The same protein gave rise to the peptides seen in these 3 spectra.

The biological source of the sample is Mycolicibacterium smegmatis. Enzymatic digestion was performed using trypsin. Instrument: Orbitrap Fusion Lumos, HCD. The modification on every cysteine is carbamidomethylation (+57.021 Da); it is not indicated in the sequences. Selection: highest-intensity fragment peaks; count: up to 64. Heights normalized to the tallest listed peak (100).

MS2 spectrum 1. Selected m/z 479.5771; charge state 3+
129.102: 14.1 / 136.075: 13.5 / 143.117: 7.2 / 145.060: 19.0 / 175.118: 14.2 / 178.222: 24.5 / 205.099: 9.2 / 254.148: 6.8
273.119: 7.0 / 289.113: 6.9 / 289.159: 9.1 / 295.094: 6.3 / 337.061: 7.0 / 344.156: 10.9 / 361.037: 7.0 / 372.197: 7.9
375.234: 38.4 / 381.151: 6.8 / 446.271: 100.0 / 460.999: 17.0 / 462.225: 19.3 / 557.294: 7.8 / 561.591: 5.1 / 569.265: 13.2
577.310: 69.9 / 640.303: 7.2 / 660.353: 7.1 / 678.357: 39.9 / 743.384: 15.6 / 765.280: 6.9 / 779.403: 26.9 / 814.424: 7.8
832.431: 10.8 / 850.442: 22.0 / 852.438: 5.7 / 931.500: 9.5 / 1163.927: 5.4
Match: GSGSQAVATTMATVR [high, 99%]
Peak assignments:
129.102: 14.1 unknown / 136.075: 13.5 unknown / 143.117: 7.2 unknown / 145.060: 19.0 b2 / 175.118: 14.2 y1 / 178.222: 24.5 unknown / 205.099: 9.2 unknown / 254.148: 6.8 unknown
273.119: 7.0 internal-GSQ / 289.113: 6.9 b4 / 289.159: 9.1 y5++ / 295.094: 6.3 unknown / 337.061: 7.0 unknown / 344.156: 10.9 internal-GSQA / 361.037: 7.0 unknown / 372.197: 7.9 unknown
375.234: 38.4 y3 / 381.151: 6.8 unknown / 446.271: 100.0 y4 / 460.999: 17.0 unknown / 462.225: 19.3 unknown / 557.294: 7.8 unknown / 561.591: 5.1 unknown / 569.265: 13.2 b7-H2O
577.310: 69.9 y5 / 640.303: 7.2 b8-H2O / 660.353: 7.1 y6-H2O / 678.357: 39.9 y6 / 743.384: 15.6 unknown / 765.280: 6.9 unknown / 779.403: 26.9 y7 / 814.424: 7.8 unknown
832.431: 10.8 y8-H2O / 850.442: 22.0 y8 / 852.438: 5.7 unknown / 931.500: 9.5 y9-H2O / 1163.927: 5.4 unknown

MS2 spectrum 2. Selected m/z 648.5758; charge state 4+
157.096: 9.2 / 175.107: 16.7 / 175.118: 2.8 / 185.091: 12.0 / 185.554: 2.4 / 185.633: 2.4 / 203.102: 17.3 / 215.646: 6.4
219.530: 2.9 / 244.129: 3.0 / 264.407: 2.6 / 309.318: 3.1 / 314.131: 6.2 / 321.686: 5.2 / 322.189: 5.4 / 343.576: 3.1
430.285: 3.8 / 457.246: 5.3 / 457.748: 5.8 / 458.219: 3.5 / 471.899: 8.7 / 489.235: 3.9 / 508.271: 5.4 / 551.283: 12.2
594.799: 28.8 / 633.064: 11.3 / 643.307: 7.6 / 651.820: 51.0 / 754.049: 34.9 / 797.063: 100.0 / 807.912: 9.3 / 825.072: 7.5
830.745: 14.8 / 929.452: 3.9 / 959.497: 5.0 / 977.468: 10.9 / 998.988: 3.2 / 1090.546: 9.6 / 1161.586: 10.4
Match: TTEFVRQDLAQNSSTAAEPDRVR [high, 99%]
Peak assignments:
157.096: 9.2 unknown / 175.107: 16.7 a2 / 175.118: 2.8 y1 / 185.091: 12.0 b2-H2O / 185.554: 2.4 unknown / 185.633: 2.4 unknown / 203.102: 17.3 b2 / 215.646: 6.4 y3++
219.530: 2.9 unknown / 244.129: 3.0 internal-TAA / 264.407: 2.6 unknown / 309.318: 3.1 unknown / 314.131: 6.2 b3-H2O / 321.686: 5.2 y5++ / 322.189: 5.4 unknown / 343.576: 3.1 unknown
430.285: 3.8 y3 / 457.246: 5.3 y8++ / 457.748: 5.8 y8++ isotope / 458.219: 3.5 unknown / 471.899: 8.7 unknown / 489.235: 3.9 b8++ / 508.271: 5.4 unknown / 551.283: 12.2 y10++
594.799: 28.8 y11++ / 633.064: 11.3 unknown / 643.307: 7.6 y12-NH3++ / 651.820: 51.0 y12++ / 754.049: 34.9 y20+++ / 797.063: 100.0 y21+++ / 807.912: 9.3 y15++ / 825.072: 7.5 unknown
830.745: 14.8 y22+++ / 929.452: 3.9 y17++ / 959.497: 5.0 unknown / 977.468: 10.9 b8 / 998.988: 3.2 y18-NH3++ / 1090.546: 9.6 b9 / 1161.586: 10.4 b10

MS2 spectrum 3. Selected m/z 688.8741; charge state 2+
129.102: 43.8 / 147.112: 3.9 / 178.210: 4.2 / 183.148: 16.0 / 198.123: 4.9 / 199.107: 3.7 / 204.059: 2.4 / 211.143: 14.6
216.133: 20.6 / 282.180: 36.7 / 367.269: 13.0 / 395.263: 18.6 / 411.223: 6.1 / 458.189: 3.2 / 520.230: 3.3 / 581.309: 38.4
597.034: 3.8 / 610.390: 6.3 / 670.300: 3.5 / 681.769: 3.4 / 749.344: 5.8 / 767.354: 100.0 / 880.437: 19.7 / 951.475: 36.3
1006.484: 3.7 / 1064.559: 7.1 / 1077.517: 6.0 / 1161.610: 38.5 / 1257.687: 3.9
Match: SKPLALPGSDTYK [high, 99%]
Peak assignments:
129.102: 43.8 y1-H2O / 147.112: 3.9 y1 / 178.210: 4.2 unknown / 183.148: 16.0 internal-PL-CO / 198.123: 4.9 b2-H2O / 199.107: 3.7 b2-NH3 / 204.059: 2.4 unknown / 211.143: 14.6 internal-PL
216.133: 20.6 b2 / 282.180: 36.7 internal-PLA / 367.269: 13.0 unknown / 395.263: 18.6 internal-PLAL / 411.223: 6.1 y3 / 458.189: 3.2 internal-PGSDT / 520.230: 3.3 unknown / 581.309: 38.4 y11++
597.034: 3.8 unknown / 610.390: 6.3 b6 / 670.300: 3.5 y6 / 681.769: 3.4 unknown / 749.344: 5.8 y7-H2O / 767.354: 100.0 y7 / 880.437: 19.7 y8 / 951.475: 36.3 y9
1006.484: 3.7 unknown / 1064.559: 7.1 y10 / 1077.517: 6.0 unknown / 1161.610: 38.5 y11 / 1257.687: 3.9 unknown

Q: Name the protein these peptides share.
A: Pyruvate dehydrogenase E1 component (aceE, A0R0B0).

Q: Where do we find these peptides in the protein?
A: TTEFVRQDLAQNSSTAAEPDRVR (2-24), SKPLALPGSDTYK (503-515), GSGSQAVATTMATVR (520-534).

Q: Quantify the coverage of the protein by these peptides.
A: They cover 51 of 929 residues (5%).